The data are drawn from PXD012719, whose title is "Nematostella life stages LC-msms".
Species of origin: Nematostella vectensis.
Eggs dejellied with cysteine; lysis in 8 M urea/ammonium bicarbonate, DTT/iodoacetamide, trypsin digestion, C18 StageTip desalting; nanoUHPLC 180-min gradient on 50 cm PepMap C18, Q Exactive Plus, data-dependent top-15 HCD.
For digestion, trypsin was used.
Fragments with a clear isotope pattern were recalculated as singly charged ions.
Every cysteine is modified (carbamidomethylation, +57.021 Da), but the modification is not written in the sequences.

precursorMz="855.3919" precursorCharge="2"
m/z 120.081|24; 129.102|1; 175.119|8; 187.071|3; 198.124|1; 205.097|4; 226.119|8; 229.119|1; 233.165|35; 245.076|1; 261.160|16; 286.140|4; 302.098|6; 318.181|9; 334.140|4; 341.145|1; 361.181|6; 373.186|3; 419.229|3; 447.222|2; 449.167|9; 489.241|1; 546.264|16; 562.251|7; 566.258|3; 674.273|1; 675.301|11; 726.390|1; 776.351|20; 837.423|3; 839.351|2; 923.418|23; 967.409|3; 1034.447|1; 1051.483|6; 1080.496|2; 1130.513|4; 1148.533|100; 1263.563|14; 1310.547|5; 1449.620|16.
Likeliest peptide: LFGEDPQFTEGQGER (confidence 0.99)
Theoretical neutral mass: 1708.7693 Da | Precursor error: -0.0 ppm | Share of listed intensity explained: 94% | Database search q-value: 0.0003 | Precursor neutral mass: 1708.769 Da | Stretches of unproven order: L1-F2, G13-E14
Matched peaks: {"imm. F": 120.081, "y1+": 175.119, "GE internal": 187.071, "PQ-CO internal": 198.124, "FG internal": 205.097, "PQ internal": 226.119, "a2+": 233.165, "ED internal": 245.076, "b2+": 261.160, "GED internal": 302.098, "b3+": 318.181, "FGE internal": 334.140, "DPQ internal": 341.145, "y3+": 361.181, "PQF internal": 373.186, "a4+": 419.229, "b4+": 447.222, "FGED internal": 449.167, "y4+": 489.241, "y5+": 546.264, "b5+": 562.251, "y10-NH3++": 566.258, "y6+": 675.301, "y7+": 776.351, "y8+": 923.418, "y9-NH3+": 1034.447, "y9+": 1051.483, "y10-H2O+": 1130.513, "y10+": 1148.533, "y11+": 1263.563, "y13+": 1449.620}